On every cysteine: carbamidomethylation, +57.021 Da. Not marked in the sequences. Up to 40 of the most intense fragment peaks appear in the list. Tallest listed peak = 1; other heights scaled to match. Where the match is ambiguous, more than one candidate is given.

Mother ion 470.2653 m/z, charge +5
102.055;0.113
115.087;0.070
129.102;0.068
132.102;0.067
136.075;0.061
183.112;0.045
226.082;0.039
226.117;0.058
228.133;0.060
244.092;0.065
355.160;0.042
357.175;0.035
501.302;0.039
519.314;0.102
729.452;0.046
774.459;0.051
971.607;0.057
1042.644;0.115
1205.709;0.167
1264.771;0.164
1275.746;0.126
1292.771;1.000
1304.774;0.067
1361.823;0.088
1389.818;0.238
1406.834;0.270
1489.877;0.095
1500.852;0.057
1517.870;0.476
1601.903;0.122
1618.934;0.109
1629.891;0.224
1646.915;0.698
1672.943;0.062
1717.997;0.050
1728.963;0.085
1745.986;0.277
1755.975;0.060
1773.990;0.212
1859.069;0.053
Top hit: RPKHPIKHQGLPQEVLNENL [strong, 90%]
Formula: C104H171N33O29; Theoretical neutral mass: 2346.2920 Da; Precursor mass error: -0.8 ppm; Matched intensity: 74%; Backbone bonds with an ion: 9 of 19; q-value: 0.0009; From protein: Alpha-S1-casein (CSN1S1, P02662); Position in protein: 16-35; Neutral mass: 2346.290 Da; Order not fixed by the main ion series: R1-H4, P5-I6, K7-L11, N17-N19
Assigned peaks: 1292.771 (b11+); 1646.915 (b14+); 1517.870 (b13+); 1745.986 (b15+); 1389.818 (b12+); 1629.891 (b14-NH3+); 1264.771 (a11+); 1275.746 (b11-NH3+); 102.055 (E immonium); 519.314 (b4+); 1489.877 (a13+); 1361.823 (a12+); 1728.963 (b15-NH3+); 132.102 (y1+); 244.092 (int NE); 228.133 (y2-H2O+); 226.117 (int PQ); 1500.852 (b13-NH3+); 1859.069 (b16+); 1717.997 (a15+); 729.452 (b6+); 355.160 (int PQE); 226.082 (int NE-H2O); 501.302 (b4-H2O+); 357.175 (y3-H2O+)

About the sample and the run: The sample material stems from Mus musculus. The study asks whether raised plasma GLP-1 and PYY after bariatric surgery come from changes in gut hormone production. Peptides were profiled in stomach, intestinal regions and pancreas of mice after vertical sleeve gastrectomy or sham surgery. The sample: extract: 80% acetonitrile supernatant, HLB solid phase extraction, reduced and alkylated peptides. No protease was used to prepare these peptides. These spectra were measured on Q Exactive.